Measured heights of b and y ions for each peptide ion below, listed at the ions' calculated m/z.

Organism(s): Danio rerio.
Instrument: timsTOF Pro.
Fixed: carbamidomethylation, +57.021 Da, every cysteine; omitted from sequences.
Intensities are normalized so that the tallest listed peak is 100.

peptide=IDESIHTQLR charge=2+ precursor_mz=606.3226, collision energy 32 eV
229.118 12 b2
288.203 9 y2
358.161 9 b3
416.262 25 y3
445.193 21 b4
517.309 100 y4
558.277 7 b5
654.368 63 y5
695.336 8 b6
767.452 35 y6
796.384 5 b7
854.484 15 y7
924.442 5 b8
983.527 19 y8
1037.526 5 b9
1098.554 7 y9

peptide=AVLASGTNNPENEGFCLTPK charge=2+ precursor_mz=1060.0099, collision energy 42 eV
244.166 100 y2
284.197 59 b3
345.213 28 y3
355.234 51 b4
442.266 30 b5
458.297 52 y4
499.287 32 b6
600.335 39 b7
618.328 63 y5
714.378 29 b8
822.418 55 y7
828.421 24 b9
951.460 23 y8
1168.559 28 b12
1291.599 11 y11
1519.685 13 y13

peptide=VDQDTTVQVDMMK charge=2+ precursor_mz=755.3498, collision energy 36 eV
278.153 15 y2
343.161 58 b3
409.194 62 y3
458.188 37 b4
524.221 85 y4
559.236 100 b5
623.289 90 y5
660.284 85 b6
751.348 38 y6
759.352 32 b7
850.416 33 y7
887.411 33 b8
951.464 30 y8
986.479 32 b9
1052.511 63 y9
1167.538 40 y10
1295.597 33 y11

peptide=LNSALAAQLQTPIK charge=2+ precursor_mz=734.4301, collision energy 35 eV
228.134 3 b2
260.197 3 y2
315.166 4 b3
357.250 18 y3
386.203 16 b4
458.297 24 y4
499.287 12 b5
570.325 11 b6
586.356 24 y5
641.362 3 b7
699.440 36 y6
769.420 13 b8
827.499 38 y7
882.504 8 b9
898.536 74 y8
969.573 100 y9
1010.563 3 b10
1082.657 31 y10
1111.611 3 b11
1153.694 11 y11
1208.663 1 b12
1240.726 11 y12
1354.769 3 y13